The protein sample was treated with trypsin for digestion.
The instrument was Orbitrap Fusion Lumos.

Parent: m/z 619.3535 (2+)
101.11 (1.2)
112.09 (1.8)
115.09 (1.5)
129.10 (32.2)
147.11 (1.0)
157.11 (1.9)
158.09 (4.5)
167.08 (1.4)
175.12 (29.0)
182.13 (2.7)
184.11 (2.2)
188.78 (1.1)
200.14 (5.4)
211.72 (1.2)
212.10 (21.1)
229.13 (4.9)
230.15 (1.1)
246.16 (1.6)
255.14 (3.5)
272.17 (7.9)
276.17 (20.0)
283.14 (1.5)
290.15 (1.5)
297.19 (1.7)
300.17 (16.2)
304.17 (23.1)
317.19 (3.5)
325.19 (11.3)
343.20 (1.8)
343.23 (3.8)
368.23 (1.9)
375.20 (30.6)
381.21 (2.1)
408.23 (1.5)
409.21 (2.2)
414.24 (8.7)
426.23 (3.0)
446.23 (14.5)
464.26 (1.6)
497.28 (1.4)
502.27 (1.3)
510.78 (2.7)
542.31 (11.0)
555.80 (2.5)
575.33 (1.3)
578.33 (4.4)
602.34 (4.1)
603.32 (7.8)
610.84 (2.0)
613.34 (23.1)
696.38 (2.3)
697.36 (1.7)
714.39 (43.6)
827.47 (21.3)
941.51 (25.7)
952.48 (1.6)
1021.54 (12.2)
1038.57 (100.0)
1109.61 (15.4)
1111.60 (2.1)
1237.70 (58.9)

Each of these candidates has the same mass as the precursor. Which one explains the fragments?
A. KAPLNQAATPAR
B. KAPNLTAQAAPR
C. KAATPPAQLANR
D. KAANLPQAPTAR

It is B, KAPNLTAQAAPR. A count of matched b and y ions gives 8 for A, 12 for B, 4 for C and 5 for D.

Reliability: very high
Assignments: 101.11 a1, 112.09 Imm-R-17, 157.11 y1-18, 158.09 y1-17, 175.12 y1, 182.13 b2-18, 184.11 internal PN-28, 200.14 b2, 212.10 internal PN, 255.14 y2-17, 272.17 y2, 283.14 internal APN, 297.19 b3, 325.19 internal PNL, 414.24 y4, 426.23 internal PNLT, 510.78 y10-18^2+, 542.31 y5, 610.84 parent-17^2+, 613.34 y6, 696.38 y7-18, 697.36 y7-17, 714.39 y7, 827.47 y8, 941.51 y9, 1021.54 y10-17, 1038.57 y10, 1109.61 y11, 1237.70 parent